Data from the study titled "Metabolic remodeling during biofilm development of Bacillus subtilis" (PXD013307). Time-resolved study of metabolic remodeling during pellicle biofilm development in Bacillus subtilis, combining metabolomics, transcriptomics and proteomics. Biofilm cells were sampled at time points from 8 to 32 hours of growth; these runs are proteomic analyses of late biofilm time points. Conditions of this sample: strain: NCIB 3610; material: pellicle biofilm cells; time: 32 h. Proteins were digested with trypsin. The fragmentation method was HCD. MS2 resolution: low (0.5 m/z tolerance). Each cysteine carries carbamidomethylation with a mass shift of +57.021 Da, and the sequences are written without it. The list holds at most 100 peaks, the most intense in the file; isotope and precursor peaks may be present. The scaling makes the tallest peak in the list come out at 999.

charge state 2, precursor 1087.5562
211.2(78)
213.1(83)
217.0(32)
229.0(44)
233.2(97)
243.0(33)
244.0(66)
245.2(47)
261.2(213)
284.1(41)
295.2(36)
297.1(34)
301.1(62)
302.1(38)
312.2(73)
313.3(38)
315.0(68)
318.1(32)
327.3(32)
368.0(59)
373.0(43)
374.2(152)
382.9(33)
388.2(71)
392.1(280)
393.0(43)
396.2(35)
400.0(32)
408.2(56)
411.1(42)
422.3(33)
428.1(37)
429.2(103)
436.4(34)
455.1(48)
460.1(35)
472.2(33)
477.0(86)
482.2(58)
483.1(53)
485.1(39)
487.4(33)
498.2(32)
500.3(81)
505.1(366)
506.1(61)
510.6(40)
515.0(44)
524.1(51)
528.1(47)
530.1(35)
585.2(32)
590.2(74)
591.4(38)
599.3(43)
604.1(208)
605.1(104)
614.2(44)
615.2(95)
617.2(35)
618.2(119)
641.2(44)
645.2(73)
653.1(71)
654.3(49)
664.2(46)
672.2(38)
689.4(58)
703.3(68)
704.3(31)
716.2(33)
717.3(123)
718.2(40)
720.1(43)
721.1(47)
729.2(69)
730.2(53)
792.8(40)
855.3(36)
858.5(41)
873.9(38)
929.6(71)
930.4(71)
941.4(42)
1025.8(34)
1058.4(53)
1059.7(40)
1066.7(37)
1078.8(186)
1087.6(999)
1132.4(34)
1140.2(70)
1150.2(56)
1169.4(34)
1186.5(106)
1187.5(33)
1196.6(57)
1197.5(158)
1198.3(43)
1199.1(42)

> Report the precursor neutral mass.
Computed: 2173.098 Da. Method: (m/z − 1.00728) × 2.

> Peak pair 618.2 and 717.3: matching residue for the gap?
Spacing 99.1 -> valine (V), residue mass 99.1.

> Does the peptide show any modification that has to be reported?
No reportable modification.

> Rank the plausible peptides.
IPYMLVVGDQEAENGAVNVR - 0.99

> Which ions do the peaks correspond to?
505.1 b(4)+, 1078.8 precursor-H2O++, 374.2 b(3)+, 717.3 b(6)+, 618.2 b(5)+, 1186.5 y(11)+, 615.2 y(6)+, 211.2 b(2)+, 388.2 y(3)+, 929.6 y(9)+, 506.1 b(4)+ isotope, 689.4 a(6)+, 1058.4 y(10)+, 858.5 y(8)+, 718.2 b(6)+ isotope, 487.4 y(4)+, 1187.5 y(11)+ isotope

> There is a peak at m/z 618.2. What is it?
Identity of m/z 618.2: b(5)+ - the first 5 residues (IPYML), charge 1+.

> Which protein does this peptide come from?
Threonine--tRNA ligase 1 (thrS, P18255), residues 599 to 618.

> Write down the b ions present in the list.
b2, b3, b4, b5 and b6.